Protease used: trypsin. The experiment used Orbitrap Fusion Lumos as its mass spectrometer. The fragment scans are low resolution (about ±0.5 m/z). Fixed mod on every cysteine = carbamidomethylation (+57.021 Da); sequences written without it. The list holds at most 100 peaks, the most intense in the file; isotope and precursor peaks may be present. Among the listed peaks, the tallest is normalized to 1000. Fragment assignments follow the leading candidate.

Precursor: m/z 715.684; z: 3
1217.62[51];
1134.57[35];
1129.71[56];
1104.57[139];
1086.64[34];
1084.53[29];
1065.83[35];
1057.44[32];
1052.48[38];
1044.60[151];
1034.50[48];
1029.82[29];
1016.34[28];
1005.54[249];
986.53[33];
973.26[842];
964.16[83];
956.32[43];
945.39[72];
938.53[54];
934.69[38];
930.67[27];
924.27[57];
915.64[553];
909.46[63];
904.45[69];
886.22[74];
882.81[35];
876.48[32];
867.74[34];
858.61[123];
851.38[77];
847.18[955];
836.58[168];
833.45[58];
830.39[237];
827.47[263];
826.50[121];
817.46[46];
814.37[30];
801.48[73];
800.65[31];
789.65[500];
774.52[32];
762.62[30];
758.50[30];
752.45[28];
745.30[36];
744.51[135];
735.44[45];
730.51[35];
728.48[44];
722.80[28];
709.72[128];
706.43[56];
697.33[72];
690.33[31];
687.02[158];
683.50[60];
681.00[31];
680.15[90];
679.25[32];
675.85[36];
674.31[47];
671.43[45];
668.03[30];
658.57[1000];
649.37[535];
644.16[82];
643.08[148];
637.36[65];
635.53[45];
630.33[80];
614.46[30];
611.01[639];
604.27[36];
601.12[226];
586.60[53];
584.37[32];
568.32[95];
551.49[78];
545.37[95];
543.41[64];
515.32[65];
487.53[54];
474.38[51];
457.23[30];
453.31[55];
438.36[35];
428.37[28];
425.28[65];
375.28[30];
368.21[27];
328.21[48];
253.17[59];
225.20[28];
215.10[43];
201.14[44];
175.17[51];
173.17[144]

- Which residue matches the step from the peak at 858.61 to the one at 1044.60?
  The gap equals 185.99 and corresponds to tryptophan (W), which has a residue mass of 186.08.

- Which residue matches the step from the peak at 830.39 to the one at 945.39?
  A residue mass of 115.03, that of aspartate (D), matches the observed gap of 115.00.

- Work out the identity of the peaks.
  {"175.17": "y1 +R", "375.28": "y3 +VT", "474.38": "y4 +V", "545.37": "y5 +A", "858.61": "y8 +AEL", "1044.60": "y9 +W", "601.12": "y10++ +R", "789.65": "y13++ +FDD", "847.18": "y14++ +D", "915.64": "y15++ +H", "611.01": "y15+++", "973.26": "y16++ +D", "687.02": "y17+++ +L", "201.14": "b2 +SL", "453.31": "b4 +DH", "568.32": "b5 +D", "830.39": "b7 +FD", "945.39": "b8 +D", "680.15": "b11++ +RWA", "744.51": "b12++ +E", "836.58": "b14++ +LA", "964.16": "y16-H2O++", "697.33": "b6-H2O", "827.47": "b14-H2O++", "173.17": "a2", "649.37": "y16+++ or y11-H2O++", "658.57": "y6 or y11++", "709.72": "p-H2O+++"}

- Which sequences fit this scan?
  {"SLDHDFDDRWAELAVVTR": 0.99}

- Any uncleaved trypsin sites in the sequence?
  1 (after R9).

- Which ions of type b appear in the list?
  b2, b4, b5, b7, b8, b11, b12 and b14.

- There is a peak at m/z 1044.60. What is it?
  You are looking at y9 at m/z 1044.60, which corresponds to the last 9 residues (WAELAVVTR), charge 1+.